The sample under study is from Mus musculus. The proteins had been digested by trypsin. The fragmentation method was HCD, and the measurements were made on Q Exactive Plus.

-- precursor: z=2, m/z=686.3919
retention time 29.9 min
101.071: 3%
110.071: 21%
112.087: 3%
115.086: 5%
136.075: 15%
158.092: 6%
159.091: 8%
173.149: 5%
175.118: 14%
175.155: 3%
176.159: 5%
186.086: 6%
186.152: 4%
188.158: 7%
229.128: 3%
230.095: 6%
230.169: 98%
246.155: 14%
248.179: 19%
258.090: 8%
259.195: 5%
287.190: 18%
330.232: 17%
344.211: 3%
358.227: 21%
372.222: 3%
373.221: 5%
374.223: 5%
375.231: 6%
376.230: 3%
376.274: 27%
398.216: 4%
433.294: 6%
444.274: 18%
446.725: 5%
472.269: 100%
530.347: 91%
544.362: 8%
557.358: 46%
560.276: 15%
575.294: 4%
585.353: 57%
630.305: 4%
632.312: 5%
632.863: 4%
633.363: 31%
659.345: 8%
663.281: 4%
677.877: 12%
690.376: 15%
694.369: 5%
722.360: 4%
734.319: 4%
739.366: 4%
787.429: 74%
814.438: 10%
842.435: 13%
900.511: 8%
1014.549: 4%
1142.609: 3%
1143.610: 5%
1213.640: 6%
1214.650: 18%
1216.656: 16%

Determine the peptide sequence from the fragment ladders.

A precursor at m/z 686.3919 with charge 2+ means a neutral mass of 1370.769 Da.

The y series goes from the C-terminus, and its starting value is water plus a proton (19.018):
y1 376.274: +357.256 = K(+229.16)
y2 433.294: +57.020 = G
y3 530.347: +97.053 = P
y4 690.376: +160.029 = C(+57.02)
y5 787.429: +97.053 = P
y6 900.511: +113.082 = L/I
y7 1014.549: +114.038 = N
Final y -> MH+: 357.23 = tentatively Q, or A + G, after taking off the terminal +229.16, order unknown

b series, read from the N-terminus, starting from a proton (1.007):
b1 287.190: +286.183 = G with the terminal +229.16
b2 358.227: +71.037 = A
b3 472.269: +114.042 = N
b4 585.353: +113.084 = L/I
b6 842.435: +257.082 = tentatively C(+57.02) + P, or E + Q, order unknown
Taking water and the last b ion from MH+ leaves 511.33 = a gap, not read here

The peptide in the match is (tmt)-GANLPC(cam)PGK(tmt), at 1370.775 Da by calculation. These steps cannot tell L from I.

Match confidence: almost certain
Peak identities: internal AN-CO = 158.092; internal AN = 186.086; internal PC(cam)-CO = 230.095; tag ion = 230.169; internal PC(cam) = 258.090; a1+ = 259.195; b1+ = 287.190; a2+ = 330.232; b2+ = 358.227; y1+ = 376.274; y2+ = 433.294; a3+ = 444.274; b3+ = 472.269; y3+ = 530.347; a4+ = 557.358; b4+ = 585.353; prec-NH3++ = 677.877; y4+ = 690.376; y5+ = 787.429; a6+ = 814.438; b6+ = 842.435; y6+ = 900.511; y7+ = 1014.549